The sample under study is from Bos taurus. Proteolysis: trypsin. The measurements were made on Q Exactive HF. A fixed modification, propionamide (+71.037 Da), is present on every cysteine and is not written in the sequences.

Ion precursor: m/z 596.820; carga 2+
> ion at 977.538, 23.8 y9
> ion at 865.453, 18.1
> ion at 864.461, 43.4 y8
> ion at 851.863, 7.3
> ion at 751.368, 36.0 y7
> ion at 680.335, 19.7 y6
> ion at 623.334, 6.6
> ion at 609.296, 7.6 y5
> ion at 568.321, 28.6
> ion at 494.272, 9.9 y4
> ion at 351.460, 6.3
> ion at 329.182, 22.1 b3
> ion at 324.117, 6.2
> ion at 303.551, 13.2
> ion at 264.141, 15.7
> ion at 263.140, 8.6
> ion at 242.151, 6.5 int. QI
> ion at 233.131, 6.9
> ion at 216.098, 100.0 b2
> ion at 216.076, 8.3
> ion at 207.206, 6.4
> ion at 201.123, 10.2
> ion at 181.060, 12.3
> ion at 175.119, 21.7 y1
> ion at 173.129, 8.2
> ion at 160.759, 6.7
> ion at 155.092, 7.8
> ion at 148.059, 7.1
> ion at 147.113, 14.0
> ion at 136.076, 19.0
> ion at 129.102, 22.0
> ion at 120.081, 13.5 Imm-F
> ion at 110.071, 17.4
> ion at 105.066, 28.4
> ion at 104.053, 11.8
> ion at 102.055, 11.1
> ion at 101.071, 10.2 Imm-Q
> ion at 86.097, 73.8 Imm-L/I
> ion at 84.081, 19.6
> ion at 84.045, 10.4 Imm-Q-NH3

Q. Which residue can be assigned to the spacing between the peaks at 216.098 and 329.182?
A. The spacing comes out at 113.084. That corresponds to leucine or isoleucine (L/I), residue mass 113.084.

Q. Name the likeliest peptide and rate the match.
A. SQIIAADFTAR
Estimated confidence: almost certain
Other possibilities: nothing close

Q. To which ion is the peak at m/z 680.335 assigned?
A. For m/z 680.335, the assignment is y6: the last 6 residues (ADFTAR), charge 1+.

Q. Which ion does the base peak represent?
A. m/z 216.098: b2, the first 2 residues (SQ), charge 1+.

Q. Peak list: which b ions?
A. b2 and b3.

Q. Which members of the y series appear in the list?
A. y1, y4, y5, y6, y7, y8 and y9.